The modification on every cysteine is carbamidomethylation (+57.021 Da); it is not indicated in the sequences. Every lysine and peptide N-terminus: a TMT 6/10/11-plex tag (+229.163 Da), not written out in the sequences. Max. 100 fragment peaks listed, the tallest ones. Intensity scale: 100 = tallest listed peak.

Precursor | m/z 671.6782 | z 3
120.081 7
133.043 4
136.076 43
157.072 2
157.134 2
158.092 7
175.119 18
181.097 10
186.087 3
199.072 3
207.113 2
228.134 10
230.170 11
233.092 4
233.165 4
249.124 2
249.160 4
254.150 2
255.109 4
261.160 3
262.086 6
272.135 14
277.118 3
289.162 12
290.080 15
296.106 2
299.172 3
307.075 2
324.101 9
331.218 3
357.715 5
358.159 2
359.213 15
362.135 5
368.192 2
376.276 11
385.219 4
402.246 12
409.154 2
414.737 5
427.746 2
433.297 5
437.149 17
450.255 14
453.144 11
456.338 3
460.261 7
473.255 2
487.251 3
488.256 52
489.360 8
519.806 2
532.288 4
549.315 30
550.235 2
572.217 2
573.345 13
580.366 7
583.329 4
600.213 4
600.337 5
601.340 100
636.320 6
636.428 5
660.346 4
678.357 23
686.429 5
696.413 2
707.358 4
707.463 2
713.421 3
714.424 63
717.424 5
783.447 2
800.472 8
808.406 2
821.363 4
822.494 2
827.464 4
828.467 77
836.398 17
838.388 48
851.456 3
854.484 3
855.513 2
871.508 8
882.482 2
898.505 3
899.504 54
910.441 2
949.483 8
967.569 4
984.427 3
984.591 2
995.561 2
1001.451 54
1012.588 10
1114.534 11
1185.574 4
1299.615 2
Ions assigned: 120.081 -> imm F, 133.043 -> imm C(cam), 136.076 -> imm Y, 158.092 -> y1-NH3, 175.119 -> y1, 186.087 -> int. NA, 228.134 -> int. LN, 230.170 -> cleaved tag, 233.165 -> int. FI-CO, 249.124 -> int. EF-CO, 261.160 -> int. FI, 262.086 -> int. CE-CO, 272.135 -> y2-NH3, 277.118 -> int. EF, 289.162 -> y2, 290.080 -> int. CE, 296.106 -> int. YC-CO, 299.172 -> int. LNA, 324.101 -> int. YC, 331.218 -> a1, 359.213 -> b1, 385.219 -> y3-NH3, 402.246 -> y3, 437.149 -> int. CEF, 453.144 -> int. YCE, 460.261 -> a2, 488.256 -> b2, 532.288 -> y4-NH3, 549.315 -> y4, 550.235 -> int. CEFI, 573.345 -> a3, 583.329 -> b3-H2O, 600.213 -> int. YCEF, 601.340 -> b3, 660.346 -> y5-H2O, 678.357 -> y5, 686.429 -> a4, 696.413 -> b4-H2O, 714.424 -> b4, 800.472 -> a5, 821.363 -> y6-NH3, 828.467 -> b5, 838.388 -> y6, 871.508 -> a6, 882.482 -> b6-NH3, 899.504 -> b6, 984.427 -> y7-NH3, 984.591 -> a7, 995.561 -> b7-NH3, 1001.451 -> y7, 1012.588 -> b7, 1114.534 -> y8, 1185.574 -> y9, 1299.615 -> y10
Likeliest peptide: EELLNALYCEFINR
Conf.: good, 90%
Modified residues: only the fixed ones; Elemental formula: C87[13C]4H142N21[15N]O27S; Precursor error: -5.6 ppm; Explained intensity: 81%; Backbone bonds with an ion: 13 of 13; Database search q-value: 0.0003; From protein: Transcription elongation factor SPT6 (SUPT6H, Q7KZ85); Taxon: Homo sapiens; Measured neutral mass: 2012.013 Da; Residues the ladder does not order: none
Probable co-eluting peptide: ENYAELLEDAFLK, charge 3, m/z 671.70; its peaks: 376.276 -> y1, 473.255 -> b2, 489.360 -> y2, 636.320 -> b3, 636.428 -> y3, 707.358 -> b4, 707.463 -> y4, 822.494 -> y5, 836.398 -> b5, 949.483 -> b6

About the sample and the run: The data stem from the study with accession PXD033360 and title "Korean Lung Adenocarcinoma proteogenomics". The sample under study is from Homo sapiens. Sample conditions: material: lung tissue; clinical group: never-smoker lung adenocarcinoma without EGFR or ALK alteration; extract: tryptic peptides, high-pH reversed-phase fraction, global proteome; fraction: 12. Protein cleavage by trypsin. Fragment spectra were generated by HCD and measured on Q Exactive.